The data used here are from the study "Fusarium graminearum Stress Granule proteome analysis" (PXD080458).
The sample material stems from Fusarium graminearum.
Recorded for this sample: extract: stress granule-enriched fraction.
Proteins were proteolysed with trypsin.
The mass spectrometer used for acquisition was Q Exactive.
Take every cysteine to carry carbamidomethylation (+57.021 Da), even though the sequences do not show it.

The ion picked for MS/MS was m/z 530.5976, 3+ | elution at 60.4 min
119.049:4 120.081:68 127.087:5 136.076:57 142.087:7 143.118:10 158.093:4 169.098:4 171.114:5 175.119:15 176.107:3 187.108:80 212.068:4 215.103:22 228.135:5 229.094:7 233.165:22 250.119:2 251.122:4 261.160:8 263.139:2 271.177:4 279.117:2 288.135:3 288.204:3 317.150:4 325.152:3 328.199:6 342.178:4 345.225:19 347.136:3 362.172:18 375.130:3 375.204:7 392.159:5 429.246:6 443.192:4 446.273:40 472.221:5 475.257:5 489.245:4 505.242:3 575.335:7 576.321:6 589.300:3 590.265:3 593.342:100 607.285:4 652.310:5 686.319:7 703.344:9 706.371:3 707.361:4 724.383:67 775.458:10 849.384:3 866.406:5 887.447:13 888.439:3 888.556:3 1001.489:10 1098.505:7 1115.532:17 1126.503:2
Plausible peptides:
* DVFLNNYMFTGIR: 0.99
Modifications: none
Molecular formula: C73H108N18O20S
Mass error: +0.1 ppm
Share of listed intensity explained: 89%
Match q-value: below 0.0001
Protein match: Translocase of outer membrane 40 kDa subunit (FUG_LOCUS421448, A0A2H3HET7)
Residues: 55-67
Organism: Gibberella zeae
Measured neutral mass: 1588.771 Da
Stretches of unproven order: D1-V2
What each peak is:
593.342,y5
187.108,a2
120.081,imm F
724.383,y6
136.076,imm Y
446.273,y4
215.103,b2
233.165,int FL-CO
345.225,y3
362.172,b3
1115.532,y9
175.119,y1
887.447,y7
143.118,int GI-CO
1001.489,y8
703.344,b6
261.160,int FL
686.319,b6-NH3
229.094,int NN
375.204,int FLN
1098.505,y9-NH3
575.335,y5-H2O
328.199,y3-NH3
576.321,y5-NH3
429.246,y4-NH3
392.159,int NNY
866.406,b7
475.257,b4
171.114,int GI
228.135,int LN
489.245,int FLNN
342.178,int LNN
158.093,y1-NH3
251.122,int MF-CO
707.361,y6-NH3
271.177,y2-NH3
849.384,b7-NH3
589.300,b5
288.204,y2
706.371,y6-H2O
505.242,int LNNY
279.117,int MF
1126.503,b9-H2O